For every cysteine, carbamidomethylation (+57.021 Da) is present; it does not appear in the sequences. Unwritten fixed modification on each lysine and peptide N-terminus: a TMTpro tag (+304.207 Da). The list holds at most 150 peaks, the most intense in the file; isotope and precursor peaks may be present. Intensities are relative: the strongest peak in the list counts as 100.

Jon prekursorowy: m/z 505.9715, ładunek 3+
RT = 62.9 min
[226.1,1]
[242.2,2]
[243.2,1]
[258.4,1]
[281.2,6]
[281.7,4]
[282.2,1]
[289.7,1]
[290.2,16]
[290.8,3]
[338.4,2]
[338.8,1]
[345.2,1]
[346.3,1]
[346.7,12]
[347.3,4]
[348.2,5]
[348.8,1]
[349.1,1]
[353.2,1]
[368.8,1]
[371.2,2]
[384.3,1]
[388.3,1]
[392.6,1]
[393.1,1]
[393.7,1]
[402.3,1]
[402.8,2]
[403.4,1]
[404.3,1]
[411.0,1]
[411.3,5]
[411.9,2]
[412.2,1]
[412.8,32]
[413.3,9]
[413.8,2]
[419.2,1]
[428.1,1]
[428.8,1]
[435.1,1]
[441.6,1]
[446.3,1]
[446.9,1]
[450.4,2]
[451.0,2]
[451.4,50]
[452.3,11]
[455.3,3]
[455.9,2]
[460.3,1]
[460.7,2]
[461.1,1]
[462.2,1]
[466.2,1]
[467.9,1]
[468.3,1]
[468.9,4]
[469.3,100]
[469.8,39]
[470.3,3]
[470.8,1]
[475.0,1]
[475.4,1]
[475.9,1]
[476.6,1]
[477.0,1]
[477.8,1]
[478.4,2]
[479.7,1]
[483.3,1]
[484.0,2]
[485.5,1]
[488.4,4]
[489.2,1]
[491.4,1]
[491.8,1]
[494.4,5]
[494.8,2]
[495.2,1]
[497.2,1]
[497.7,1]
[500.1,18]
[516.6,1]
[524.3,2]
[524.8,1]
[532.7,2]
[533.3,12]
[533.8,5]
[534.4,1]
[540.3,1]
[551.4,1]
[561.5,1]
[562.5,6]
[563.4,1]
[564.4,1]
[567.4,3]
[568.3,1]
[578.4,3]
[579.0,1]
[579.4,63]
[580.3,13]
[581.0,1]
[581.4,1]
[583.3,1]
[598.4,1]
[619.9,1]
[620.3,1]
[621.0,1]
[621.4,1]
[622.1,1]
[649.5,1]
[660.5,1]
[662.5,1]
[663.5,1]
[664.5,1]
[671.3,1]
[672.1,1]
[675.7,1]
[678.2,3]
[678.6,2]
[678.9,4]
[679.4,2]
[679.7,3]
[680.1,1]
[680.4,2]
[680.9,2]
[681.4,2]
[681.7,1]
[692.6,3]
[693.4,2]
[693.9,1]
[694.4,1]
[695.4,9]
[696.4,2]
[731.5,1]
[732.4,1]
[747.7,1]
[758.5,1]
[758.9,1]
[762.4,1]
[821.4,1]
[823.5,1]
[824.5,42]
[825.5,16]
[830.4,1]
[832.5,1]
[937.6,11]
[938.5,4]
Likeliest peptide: YVQELQK [0.99]
PTMs: only the fixed ones; Error: -1.8 ppm; Matched intensity: 67%; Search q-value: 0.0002
Annotated peaks: 469.3 [b5++], 579.4 [y2+], 451.4 [y1+], 824.5 [b4+], 412.8 [b4++], 500.1 [p-H2O+++], 290.2 [y2++], 825.5 [b4+ 13C], 580.3 [y2+ 13C], 533.3 [b6++], 346.7 [y3++], 452.3 [y1+ 13C], 937.6 [b5+], 695.4 [b3+], 562.5 [y2-NH3+], 411.3 [y4++], 938.5 [b5+ 13C], 567.4 [b2+], 692.6 [y3+], 696.4 [b3+ 13C], 693.4 [y3+ 13C], 563.4 [y2-NH3+ 13C], 568.3 [b2+ 13C]

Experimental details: Species of origin: Homo sapiens. OOPS (AGPC phase partition) interfaces and inputs solubilised in RapiGest, reduced, alkylated, trypsin digested, TMTpro labelled, high-pH reverse-phase fractionated; nano-LC C18 on Orbitrap Eclipse, DDA with TMT MS2/MS3. The sample was digested using trypsin. Fragmentation mode: CID. Low-resolution MS/MS; allow 0.5 m/z on fragment masses.